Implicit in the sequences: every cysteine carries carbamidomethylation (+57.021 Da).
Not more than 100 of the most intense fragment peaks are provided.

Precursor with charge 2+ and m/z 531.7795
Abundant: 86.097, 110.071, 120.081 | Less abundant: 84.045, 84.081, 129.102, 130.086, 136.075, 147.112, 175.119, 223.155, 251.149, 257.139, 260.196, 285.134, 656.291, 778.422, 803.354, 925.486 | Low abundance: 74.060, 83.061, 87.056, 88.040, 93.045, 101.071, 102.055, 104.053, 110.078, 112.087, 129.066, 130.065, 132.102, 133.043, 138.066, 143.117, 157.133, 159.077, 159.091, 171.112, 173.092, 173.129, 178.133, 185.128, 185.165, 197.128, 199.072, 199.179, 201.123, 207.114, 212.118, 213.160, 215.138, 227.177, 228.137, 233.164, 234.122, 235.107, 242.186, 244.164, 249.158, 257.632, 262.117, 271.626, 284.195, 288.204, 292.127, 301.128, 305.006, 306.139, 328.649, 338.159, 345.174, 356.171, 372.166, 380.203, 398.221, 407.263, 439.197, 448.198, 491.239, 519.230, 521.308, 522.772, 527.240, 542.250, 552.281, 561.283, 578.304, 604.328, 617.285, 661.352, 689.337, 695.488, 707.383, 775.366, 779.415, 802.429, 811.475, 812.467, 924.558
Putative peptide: HFAWNFLK
ID confidence: 99%
Mass error: -0.2 ppm; Cleavages seen: 7 of 7; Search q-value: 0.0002; Measured neutral mass: 1061.544 Da; Residues the ladder does not order: none
Annotated peaks:
- y1, 147.112
- y2, 260.196
- y3, 407.263
- y4, 521.308
- y5, 707.383
- y6, 778.422
- y7, 925.486
- b2, 285.134
- b3, 356.171
- b4, 542.250
- b4^2, 271.626
- b5, 656.291
- b5^2, 328.649
- b6, 803.354
- y1-H2O, 129.102
- y1-NH3, 130.086
- y2-H2O, 242.186
- b3-H2O, 338.159
- a2, 257.139
- a6, 775.366
- p-H2O^2, 522.772
- int NF-CO, 234.122
- int NF, 262.117
- int WN, 301.128
- int AWN, 372.166
- int WNF, 448.198
- int FAWN, 519.230
- int WNFL, 561.283
- Imm-K-NH3, 84.081
- Imm-L/I, 86.097
- Imm-N, 87.056
- Imm-H, 110.071
- Imm-F, 120.081
- Imm-W, 159.091

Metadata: Digestion was done with trypsin. Recorded with HCD fragmentation (instrument: Q Exactive HF-X).